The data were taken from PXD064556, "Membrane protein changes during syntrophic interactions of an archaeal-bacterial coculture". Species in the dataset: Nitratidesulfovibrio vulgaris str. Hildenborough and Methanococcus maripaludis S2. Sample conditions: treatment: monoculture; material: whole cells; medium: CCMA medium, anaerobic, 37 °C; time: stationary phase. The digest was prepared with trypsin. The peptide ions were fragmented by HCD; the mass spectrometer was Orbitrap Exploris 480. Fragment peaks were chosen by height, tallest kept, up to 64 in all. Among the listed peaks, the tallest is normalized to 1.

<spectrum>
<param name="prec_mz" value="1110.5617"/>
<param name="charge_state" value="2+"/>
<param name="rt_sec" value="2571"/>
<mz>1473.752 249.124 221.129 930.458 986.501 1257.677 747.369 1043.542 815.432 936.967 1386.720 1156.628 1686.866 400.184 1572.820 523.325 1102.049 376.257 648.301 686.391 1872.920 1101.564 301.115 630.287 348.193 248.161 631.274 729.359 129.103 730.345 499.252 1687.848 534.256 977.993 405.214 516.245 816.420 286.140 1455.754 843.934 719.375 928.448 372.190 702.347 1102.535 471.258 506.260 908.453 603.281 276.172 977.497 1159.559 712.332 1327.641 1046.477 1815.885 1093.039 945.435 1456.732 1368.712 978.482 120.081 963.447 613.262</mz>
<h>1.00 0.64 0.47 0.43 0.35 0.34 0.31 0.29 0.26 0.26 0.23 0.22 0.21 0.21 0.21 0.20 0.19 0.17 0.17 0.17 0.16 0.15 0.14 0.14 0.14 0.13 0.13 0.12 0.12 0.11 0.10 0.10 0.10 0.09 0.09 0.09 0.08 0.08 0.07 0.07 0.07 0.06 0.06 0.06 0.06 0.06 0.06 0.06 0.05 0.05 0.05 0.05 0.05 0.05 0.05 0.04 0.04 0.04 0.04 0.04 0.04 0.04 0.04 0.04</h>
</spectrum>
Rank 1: TFVGENVSETLIDEYFKTK, probability 99%
Mods: none | Molecular formula: C101H154N22O34 | Precursor error: +4.1 ppm | Intensity explained: 91% | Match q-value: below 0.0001 | Protein: Small ribosomal subunit protein uS3 (rps3, Q6LXE7) | Organism: Methanococcus maripaludis
Peak assignments:
- 120.081: immonium F
- 129.103: y_1-H2O
- 221.129: a_2
- 248.161: y_2
- 249.124: b_2
- 276.172: int(FK)
- 286.140: int(VGE)
- 301.115: int(GEN)
- 348.193: b_3
- 376.257: y_3
- 400.184: int(VGEN)
- 405.214: b_4
- 506.260: a_5
- 516.245: b_5-H2O
- 523.325: y_4
- 534.256: b_5
- 630.287: b_6-H2O
- 631.274: b_6-NH3
- 648.301: b_6
- 686.391: y_5
- 719.375: a_7
- 729.359: b_7-H2O
- 730.345: b_7-NH3
- 747.369: b_7
- 815.432: y_6
- 843.934: y_14++
- 908.453: y_15++
- 928.448: y_16-NH3++
- 930.458: y_7
- 936.967: y_16++
- 945.435: b_9-H2O
- 963.447: b_9
- 977.497: y_17-H2O++
- 977.993: y_17-H2O++ iso1
- 986.501: y_17++
- 1043.542: y_8
- 1046.477: b_10-H2O
- 1101.564: parent-H2O++
- 1102.049: parent-NH3++
- 1156.628: y_9
- 1159.559: b_11-H2O
- 1257.677: y_10
- 1368.712: y_11-H2O
- 1386.720: y_11
- 1456.732: y_12-NH3
- 1473.752: y_12
- 1572.820: y_13
- 1686.866: y_14
- 1872.920: y_16